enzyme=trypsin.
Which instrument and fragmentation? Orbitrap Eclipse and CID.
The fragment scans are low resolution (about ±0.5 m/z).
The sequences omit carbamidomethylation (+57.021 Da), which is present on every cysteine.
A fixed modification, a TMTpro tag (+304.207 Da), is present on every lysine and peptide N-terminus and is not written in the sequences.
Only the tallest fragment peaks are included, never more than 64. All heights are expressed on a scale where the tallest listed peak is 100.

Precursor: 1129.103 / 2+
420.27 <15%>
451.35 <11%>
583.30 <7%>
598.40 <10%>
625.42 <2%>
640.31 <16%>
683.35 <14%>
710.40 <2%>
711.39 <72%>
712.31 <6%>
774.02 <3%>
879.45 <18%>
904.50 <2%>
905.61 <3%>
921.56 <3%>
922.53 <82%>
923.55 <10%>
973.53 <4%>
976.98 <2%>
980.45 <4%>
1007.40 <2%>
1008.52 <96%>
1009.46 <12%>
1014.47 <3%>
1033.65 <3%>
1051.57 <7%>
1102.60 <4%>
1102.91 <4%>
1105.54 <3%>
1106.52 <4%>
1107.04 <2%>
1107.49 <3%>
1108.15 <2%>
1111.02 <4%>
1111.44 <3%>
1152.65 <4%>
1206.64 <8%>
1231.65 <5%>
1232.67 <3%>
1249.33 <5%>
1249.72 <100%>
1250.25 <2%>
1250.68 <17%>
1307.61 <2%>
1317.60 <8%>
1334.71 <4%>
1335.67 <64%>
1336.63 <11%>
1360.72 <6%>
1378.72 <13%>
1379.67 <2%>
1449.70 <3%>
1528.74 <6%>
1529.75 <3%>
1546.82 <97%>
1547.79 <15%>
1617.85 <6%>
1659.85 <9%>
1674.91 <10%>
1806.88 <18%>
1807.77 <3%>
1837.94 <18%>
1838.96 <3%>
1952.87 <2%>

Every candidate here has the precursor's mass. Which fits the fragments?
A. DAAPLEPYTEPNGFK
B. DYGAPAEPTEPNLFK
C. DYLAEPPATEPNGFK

B, namely DYGAPAEPTEPNLFK. b and y ions matched in the spectrum: 6 for A, 25 for B and 8 for C.

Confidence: 0.99
Annotation:
m/z 420.27: b1
m/z 451.35: y1
m/z 583.30: b2
m/z 598.40: y2
m/z 625.42: y8++
m/z 640.31: b3
m/z 683.35: a4
m/z 711.39: b4 or y3
m/z 774.02: y11++
m/z 879.45: b6
m/z 904.50: y5-H2O
m/z 905.61: y5-NH3
m/z 922.53: y5
m/z 923.55: y5 13C
m/z 980.45: a7
m/z 1008.52: b7
m/z 1009.46: b7 13C
m/z 1033.65: y6-H2O
m/z 1051.57: y6
m/z 1105.54: b8
m/z 1152.65: y7
m/z 1206.64: b9
m/z 1231.65: y8-H2O
m/z 1249.72: y8
m/z 1307.61: a10
m/z 1317.60: b10-H2O
m/z 1335.67: b10
m/z 1336.63: b10 13C
m/z 1360.72: y9-H2O
m/z 1378.72: y9
m/z 1379.67: y9 13C
m/z 1449.70: y10
m/z 1546.82: y11
m/z 1547.79: y11 13C
m/z 1617.85: y12
m/z 1659.85: b13
m/z 1674.91: y13
m/z 1806.88: b14
m/z 1807.77: b14 13C
m/z 1837.94: y14
m/z 1838.96: y14 13C